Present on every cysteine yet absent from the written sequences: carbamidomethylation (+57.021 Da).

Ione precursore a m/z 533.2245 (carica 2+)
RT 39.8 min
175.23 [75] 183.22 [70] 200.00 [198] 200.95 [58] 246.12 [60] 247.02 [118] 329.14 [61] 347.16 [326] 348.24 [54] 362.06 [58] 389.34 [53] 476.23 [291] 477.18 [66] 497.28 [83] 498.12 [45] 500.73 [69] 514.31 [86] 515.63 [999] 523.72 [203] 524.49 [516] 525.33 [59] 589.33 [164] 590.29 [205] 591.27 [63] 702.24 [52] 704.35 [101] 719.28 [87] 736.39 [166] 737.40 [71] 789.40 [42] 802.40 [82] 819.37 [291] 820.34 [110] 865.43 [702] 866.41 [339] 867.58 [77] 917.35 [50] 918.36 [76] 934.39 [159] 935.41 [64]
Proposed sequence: MDDNGWTAR (high)
Mods: none
Formula: C43H64N14O16S
Precursor error: -0.1 ppm
Backbone bonds with an ion: 7 of 8
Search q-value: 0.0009
Protein: Methionine aminopeptidase (map, A0A7V9Z8L2)
Species: Thermaerobacillus caldiproteolyticus
Stretches of unproven order: G5-W6
Assigned peaks:
175.23 [75](y1) 183.22 [70](unassigned) 200.00 [198](unassigned) 200.95 [58](unassigned) 246.12 [60](y2) 247.02 [118](b2) 329.14 [61](y3-H2O) 347.16 [326](y3) 348.24 [54](unassigned) 362.06 [58](b3) 389.34 [53](unassigned) 476.23 [291](b4) 477.18 [66](b4 isotope) 497.28 [83](unassigned) 498.12 [45](unassigned) 500.73 [69](unassigned) 514.31 [86](unassigned) 515.63 [999](unassigned) 523.72 [203](unassigned) 524.49 [516](prec-H2O^2+) 525.33 [59](unassigned) 589.33 [164](unassigned) 590.29 [205](y5) 591.27 [63](y5 isotope) 702.24 [52](b6-NH3) 704.35 [101](y6) 719.28 [87](b6) 736.39 [166](unassigned) 737.40 [71](unassigned) 789.40 [42](unassigned) 802.40 [82](y7-NH3 or b7-H2O) 819.37 [291](y7) 820.34 [110](b7) 865.43 [702](unassigned) 866.41 [339](unassigned) 867.58 [77](unassigned) 917.35 [50](y8-NH3) 918.36 [76](unassigned) 934.39 [159](y8) 935.41 [64](y8 isotope)

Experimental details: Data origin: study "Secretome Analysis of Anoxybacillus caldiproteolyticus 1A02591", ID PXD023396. Sample: Thermaerobacillus caldiproteolyticus. Sample details: strain: 1A02591; material: culture supernatant (secretome); medium: casein medium (0.3% casein, 0.2% yeast extract, artificial seawater, pH 7.5); time: 12 h growth at 55°C; extract: TCA/acetone precipitated proteins, trypsin digest; genome: JAEILW000000000. Proteolysis: trypsin. Acquisition: CID on LTQ Orbitrap Elite. Fragment masses are of low resolution, good to about 0.5 m/z.